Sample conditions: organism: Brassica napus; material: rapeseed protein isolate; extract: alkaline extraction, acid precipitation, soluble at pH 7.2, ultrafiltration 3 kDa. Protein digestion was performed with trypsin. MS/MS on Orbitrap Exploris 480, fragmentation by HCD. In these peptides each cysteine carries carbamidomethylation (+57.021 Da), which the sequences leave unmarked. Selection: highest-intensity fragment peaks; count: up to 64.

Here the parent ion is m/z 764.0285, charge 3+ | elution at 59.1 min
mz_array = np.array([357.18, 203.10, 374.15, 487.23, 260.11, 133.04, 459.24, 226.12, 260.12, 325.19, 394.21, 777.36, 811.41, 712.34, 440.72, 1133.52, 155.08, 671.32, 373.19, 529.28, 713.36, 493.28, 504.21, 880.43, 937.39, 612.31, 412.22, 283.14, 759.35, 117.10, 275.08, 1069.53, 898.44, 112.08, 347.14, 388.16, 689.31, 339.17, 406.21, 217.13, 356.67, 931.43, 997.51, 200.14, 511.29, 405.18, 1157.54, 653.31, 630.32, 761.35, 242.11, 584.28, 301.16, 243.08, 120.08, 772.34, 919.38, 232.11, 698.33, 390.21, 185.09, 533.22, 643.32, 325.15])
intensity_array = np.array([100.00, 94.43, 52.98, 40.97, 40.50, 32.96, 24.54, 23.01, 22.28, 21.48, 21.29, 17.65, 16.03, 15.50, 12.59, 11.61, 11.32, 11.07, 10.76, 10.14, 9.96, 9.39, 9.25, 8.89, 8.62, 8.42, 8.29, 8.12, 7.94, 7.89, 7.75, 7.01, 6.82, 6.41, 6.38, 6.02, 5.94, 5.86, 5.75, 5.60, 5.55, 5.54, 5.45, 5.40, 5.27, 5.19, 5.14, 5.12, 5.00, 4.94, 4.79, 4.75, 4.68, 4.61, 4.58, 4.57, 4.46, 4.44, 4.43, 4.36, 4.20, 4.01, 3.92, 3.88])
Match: VCNIPQVSVCPFQK(fo)TM(ox)PGPS, 90%
Monoisotopic mass: 2289.0592 Da
Intensity explained: 79%
Bonds covered: 14 of 19
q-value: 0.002
Neutral mass: 2289.064 Da
Residues the ladder does not order: V1-C2, P11-Q13, K14-T15, P19-S20
Identified fragments:
120.08 Imm-F
133.04 Imm-C(cam)
155.08 PG internal
185.09 y2-H2O
203.10 y2
226.12 PQ internal
232.11 a2
242.11 y3-H2O
260.11 b2
260.12 y3
275.08 CN internal
325.19 NIP internal
339.17 y4-H2O
347.14 SVC internal
357.18 y4
373.19 PFQ internal
374.15 b3
388.16 CNI internal
405.18 K(fo)TM(ox) internal
412.22 PQVS internal
459.24 a4
487.23 b4
504.21 y5
511.29 PQVSV internal
529.28 PFQK(fo) internal
584.28 b5
630.32 PFQK(fo)T internal
671.32 PQVSVC internal
712.34 b6
761.35 y7
777.36 PFQK(fo)TM(ox) internal
811.41 b7
880.43 b8-H2O
898.44 b8
997.51 b9
1069.53 y10-CH4SO
1133.52 y10
1157.54 b10